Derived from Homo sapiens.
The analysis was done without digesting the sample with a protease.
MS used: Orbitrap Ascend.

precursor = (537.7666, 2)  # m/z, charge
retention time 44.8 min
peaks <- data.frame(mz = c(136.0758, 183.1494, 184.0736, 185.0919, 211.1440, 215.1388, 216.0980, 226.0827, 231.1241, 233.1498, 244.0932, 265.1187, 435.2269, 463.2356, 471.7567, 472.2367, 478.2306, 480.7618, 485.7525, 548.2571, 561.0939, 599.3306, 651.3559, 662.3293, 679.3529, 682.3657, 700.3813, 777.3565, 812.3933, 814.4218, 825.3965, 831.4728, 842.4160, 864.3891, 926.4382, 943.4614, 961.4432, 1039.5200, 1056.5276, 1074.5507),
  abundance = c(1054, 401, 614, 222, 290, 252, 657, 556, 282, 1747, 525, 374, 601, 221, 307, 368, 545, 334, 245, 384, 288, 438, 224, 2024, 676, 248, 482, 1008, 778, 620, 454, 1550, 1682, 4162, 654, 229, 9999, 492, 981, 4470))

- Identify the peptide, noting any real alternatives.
  1) LPSDVREQM, firm

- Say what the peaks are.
  662.3293 y5
777.3565 y6
864.3891 y7
961.4432 y8
211.1440 b2
183.1494 a2
185.0919 int. PS
Probably co-isolated: NEGKHLYTL [z=2] - y2 233.1498, b2 244.0932, b6 679.3529, y7 831.4728, b7 842.4160, b8 943.4614